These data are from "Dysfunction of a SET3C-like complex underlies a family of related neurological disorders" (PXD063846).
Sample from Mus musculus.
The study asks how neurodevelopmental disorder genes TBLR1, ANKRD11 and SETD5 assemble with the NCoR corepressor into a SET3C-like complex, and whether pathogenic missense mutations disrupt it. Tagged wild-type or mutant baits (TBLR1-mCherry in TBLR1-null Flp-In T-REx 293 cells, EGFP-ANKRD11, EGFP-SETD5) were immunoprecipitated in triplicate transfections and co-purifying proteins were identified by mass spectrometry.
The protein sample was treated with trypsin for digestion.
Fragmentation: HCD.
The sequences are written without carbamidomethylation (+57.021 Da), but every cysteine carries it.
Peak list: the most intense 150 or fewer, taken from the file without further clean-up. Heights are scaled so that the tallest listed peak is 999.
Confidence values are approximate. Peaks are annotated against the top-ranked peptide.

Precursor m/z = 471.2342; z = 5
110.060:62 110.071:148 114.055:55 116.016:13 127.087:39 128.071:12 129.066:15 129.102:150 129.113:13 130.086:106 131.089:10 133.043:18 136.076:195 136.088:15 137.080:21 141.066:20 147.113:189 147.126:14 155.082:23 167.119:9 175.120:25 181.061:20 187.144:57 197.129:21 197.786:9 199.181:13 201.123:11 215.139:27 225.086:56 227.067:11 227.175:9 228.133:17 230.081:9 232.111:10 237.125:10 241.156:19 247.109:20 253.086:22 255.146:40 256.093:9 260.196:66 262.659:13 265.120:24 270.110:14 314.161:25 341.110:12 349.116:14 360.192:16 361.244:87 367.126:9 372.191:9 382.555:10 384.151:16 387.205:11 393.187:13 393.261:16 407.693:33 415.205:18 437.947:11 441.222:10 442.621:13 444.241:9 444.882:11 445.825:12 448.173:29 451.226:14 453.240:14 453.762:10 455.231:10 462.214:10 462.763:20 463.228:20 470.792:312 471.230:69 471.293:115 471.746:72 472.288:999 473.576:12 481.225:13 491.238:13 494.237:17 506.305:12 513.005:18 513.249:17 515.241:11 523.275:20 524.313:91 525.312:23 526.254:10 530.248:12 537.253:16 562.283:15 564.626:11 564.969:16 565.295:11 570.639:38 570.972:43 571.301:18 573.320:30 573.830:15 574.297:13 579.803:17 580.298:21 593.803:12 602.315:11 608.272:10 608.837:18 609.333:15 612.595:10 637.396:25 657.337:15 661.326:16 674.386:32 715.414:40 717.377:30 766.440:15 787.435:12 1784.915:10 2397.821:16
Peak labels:
147.113: y1 +K
260.196: y2 +I
361.244: y3 +T
524.313: y4 +Y
262.659: y4++
637.396: y5 +I
766.440: y6 +E
573.320: y9++ +HNK
382.555: y9+++
608.837: y10++ +A
570.639: y14+++
155.082: b1 +(+26.02)-Q
270.110: b2 +D
384.151: b3 +N
448.173: b7++
129.102: y1-H2O
130.086: y1-NH3
506.305: y4-H2O
253.086: b2-NH3
367.126: b3-NH3
127.087: a1
187.144: TI-CO internal
197.129: TI-H2O internal
215.139: TI internal
237.125: YT-CO internal
247.109: YT-H2O internal
265.120: YT internal
372.191: NKE internal
494.237: HDLQ internal
110.071: imm H
133.043: imm C(cam)
136.076: imm Y
131.089: y1-NH3 isotope
137.080: imm Y isotope
525.312: y4 isotope
570.972: y14+++ isotope
609.333: y10++ isotope
Assignment: (+26.02)-QDNCVHDLQAHNKEIYTIK
Est. probability: 0.90
Modified residues: an acetaldehyde adduct on the N-terminus
Calculated mass: 2351.1328 Da
Bond coverage: 13 of 18
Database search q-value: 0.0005
Organism: Mus musculus
Residues whose order the peaks leave open: C4-V5, H6-D7, L8-Q9, H11-K13